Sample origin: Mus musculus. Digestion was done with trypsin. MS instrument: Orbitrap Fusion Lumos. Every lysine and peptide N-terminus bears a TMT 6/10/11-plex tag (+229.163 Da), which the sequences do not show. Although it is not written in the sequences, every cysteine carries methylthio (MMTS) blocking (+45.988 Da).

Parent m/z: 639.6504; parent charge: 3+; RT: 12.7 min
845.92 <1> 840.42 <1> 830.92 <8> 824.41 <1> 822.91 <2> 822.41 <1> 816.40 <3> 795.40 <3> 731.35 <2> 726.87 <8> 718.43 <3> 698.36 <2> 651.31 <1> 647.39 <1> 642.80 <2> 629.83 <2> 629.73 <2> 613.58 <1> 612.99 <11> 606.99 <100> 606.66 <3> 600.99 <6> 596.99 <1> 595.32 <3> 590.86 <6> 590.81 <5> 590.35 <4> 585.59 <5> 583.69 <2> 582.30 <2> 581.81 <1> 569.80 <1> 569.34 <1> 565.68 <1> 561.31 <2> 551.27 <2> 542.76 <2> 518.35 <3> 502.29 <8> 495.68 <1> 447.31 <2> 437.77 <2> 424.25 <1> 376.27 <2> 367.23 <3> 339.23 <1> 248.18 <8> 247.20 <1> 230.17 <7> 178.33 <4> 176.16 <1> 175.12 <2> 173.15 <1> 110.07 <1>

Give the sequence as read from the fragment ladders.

From precursor m/z 639.6504 and charge 3+, the neutral mass comes to 1915.929 Da.

Starting from water plus a proton (19.018), the y series reads from the C-terminus:
y1 376.27: +357.25 = K(+229.16)
y2 447.31: +71.04 = A
y3 518.35: +71.04 = A
y4 647.39: +129.04 = E
y5 718.43: +71.04 = A
The gap from the last y ion to the whole peptide (MH+) is 1198.51, which corresponds to a gap that this step does not resolve

b ions read from the N-terminal end; the starting point is a proton (1.007):
b1 367.23: +366.22 = H with the terminal +229.16
b2 424.25: +57.02 = G
b3 561.31: +137.06 = H

Between the cleavages of b 561.31 and y 718.43, by the precursor mass: 638.20 = a gap that this step does not resolve

Partial sequence: HGH[638.20 Da]AEAAK.

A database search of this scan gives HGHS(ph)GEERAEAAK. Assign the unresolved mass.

638.20 = S(ph)GEER (calculated 638.206)
Its calculated mass is 1915.931 Da, and the precursor gives 1915.929.

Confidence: very strong
Annotated peaks:
m/z 376.27: y1
m/z 447.31: y2
m/z 518.35: y3
m/z 647.39: y4
m/z 718.43: y5
m/z 437.77: y6++
m/z 502.29: y7++
m/z 595.32: y9++
m/z 367.23: b1
m/z 424.25: b2
m/z 561.31: b3
m/z 629.83: y10-H3PO4++
m/z 698.36: y11-H3PO4++
m/z 726.87: y12-H3PO4++
m/z 816.40: b6-H3PO4
m/z 551.27: b8-H3PO4++
m/z 651.31: b10-H3PO4++
m/z 339.23: a1
m/z 606.99: parent-H3PO4+++
m/z 110.07: Imm-H
m/z 230.17: cleaved tag